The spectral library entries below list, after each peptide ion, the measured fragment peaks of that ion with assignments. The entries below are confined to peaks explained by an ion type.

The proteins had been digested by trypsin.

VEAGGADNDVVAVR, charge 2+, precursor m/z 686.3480
129.065 9 AG internal
175.119 39 y1
186.087 19 AGG internal
201.123 100 a2
229.118 95 b2
257.125 10 AGGA internal
274.188 8 y2
300.157 11 b3
328.203 7 y3-NH3
345.225 34 y3
444.294 32 y4
543.361 41 y5
658.390 25 y6
772.427 38 y7
887.456 45 y8
958.497 20 y9
1015.520 26 y10
1072.536 50 y11
1143.578 64 y12
1272.615 11 y13
Match confidence: very high

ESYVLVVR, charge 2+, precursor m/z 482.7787
136.076 100 imm Y
158.093 5 y1-NH3
175.119 26 y1
185.165 4 VL-CO internal
189.088 7 a2
199.072 7 b2-H2O
213.160 5 VL internal
217.083 5 b2
223.108 4 SY-CO internal
235.145 10 YV-CO internal
251.103 2 SY internal
257.160 8 y2-NH3
263.139 2 YV internal
274.187 12 y2
356.230 4 y3-NH3
362.134 7 b3-H2O
373.255 22 y3
376.222 2 YVL internal
461.202 4 b4-H2O
486.340 58 y4
585.409 25 y5
748.472 14 y6
835.499 4 y7
Match confidence: very high

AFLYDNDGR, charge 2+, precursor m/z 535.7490
120.081 100 imm F
136.076 35 imm Y
158.092 8 y1-NH3
175.119 28 y1
191.118 66 a2
219.113 47 b2
232.141 37 y2
233.165 4 FL-CO internal
261.161 3 FL internal
279.097 3 YD internal
332.198 3 b3
444.183 3 y4-NH3
461.211 22 y4
559.208 3 y5-NH3
576.239 25 y5
722.281 3 y6-NH3
739.300 44 y6
835.355 2 y7-NH3
852.384 22 y7
Match confidence: very high

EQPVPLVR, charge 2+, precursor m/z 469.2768
158.093 4 y1-NH3
175.119 32 y1
240.098 24 b2-H2O
241.081 10 b2-NH3
242.664 10 y4++
257.161 6 y2-NH3
258.108 13 b2
274.188 4 y2
310.214 6 VPL internal
337.150 5 b3-H2O
340.726 3 y6++
467.299 15 y4-NH3
484.324 80 y4
583.394 5 y5
680.444 100 y6
Match confidence: very high